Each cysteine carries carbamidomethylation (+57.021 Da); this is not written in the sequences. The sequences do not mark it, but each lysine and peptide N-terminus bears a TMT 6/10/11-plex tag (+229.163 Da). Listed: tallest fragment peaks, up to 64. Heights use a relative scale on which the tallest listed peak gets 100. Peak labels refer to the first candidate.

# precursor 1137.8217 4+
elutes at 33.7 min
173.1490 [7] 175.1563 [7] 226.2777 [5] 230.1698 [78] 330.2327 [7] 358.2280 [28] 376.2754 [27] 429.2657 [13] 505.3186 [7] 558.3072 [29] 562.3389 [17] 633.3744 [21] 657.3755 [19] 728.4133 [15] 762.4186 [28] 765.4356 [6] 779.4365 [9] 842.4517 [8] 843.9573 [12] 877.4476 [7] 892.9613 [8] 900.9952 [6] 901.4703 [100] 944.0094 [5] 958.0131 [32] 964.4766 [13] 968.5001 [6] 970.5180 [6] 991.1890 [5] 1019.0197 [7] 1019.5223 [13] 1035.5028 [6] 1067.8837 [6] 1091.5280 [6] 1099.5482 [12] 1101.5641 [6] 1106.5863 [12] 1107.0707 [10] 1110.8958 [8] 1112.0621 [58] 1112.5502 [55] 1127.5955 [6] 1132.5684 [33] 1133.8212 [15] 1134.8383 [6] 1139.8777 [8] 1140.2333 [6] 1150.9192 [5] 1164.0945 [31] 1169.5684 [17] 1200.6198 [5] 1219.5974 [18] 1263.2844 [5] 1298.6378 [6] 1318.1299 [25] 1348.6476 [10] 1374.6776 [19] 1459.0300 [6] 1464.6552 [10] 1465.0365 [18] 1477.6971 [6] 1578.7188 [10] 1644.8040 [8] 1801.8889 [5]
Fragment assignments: 376.28 -> y_1+; 505.32 -> y_2+; 562.34 -> y_3+; 633.37 -> y_4+; 762.42 -> y_5+; 877.45 -> y_6+; 964.48 -> y_7+; 1035.50 -> y_8+; 1132.57 -> y_9+; 1219.60 -> y_10+; 1348.65 -> y_11+; 1477.70 -> y_12+; 1578.72 -> y_13+; 968.50 -> y_14++; 1019.02 -> y_15++; 1112.06 -> y_17++; 358.23 -> b_1+; 429.27 -> b_2+; 558.31 -> b_3+; 657.38 -> b_4+; 728.41 -> b_5+; 842.45 -> b_6+; 970.52 -> b_7+; 1099.55 -> b_8+; 779.44 -> b_10++; 843.96 -> b_11++; 901.47 -> b_12++; 958.01 -> b_13++; 1106.59 -> b_16++; 892.96 -> b_12-NH3++; 1298.64 -> b_20-NH3++; 330.23 -> a_1+; 230.17 -> cleaved tag; 1019.52 -> y_15++ isotope
Sequence: QAEVANQETKEDLPAENGETKTEESPASDEAGEK
P(correct): 0.99
Monoisotopic mass: 4547.2810 Da
Error: -5.1 ppm
Explained intensity: 67%
From protein: Non-histone chromosomal protein HMG-14 (HMGN1, P05114)
Location: 62-95
Species: Homo sapiens
Observed mass: 4547.258 Da

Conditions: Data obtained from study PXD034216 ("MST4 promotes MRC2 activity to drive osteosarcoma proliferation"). Source species: Homo sapiens. Conditions of this sample: strain: SaOS-2; material: osteosarcoma cells; tmt mix: MST4 overexpression and empty vector control, three replicates each. Digestion of the proteins employed trypsin. How were the spectra acquired? On Orbitrap Fusion, using HCD.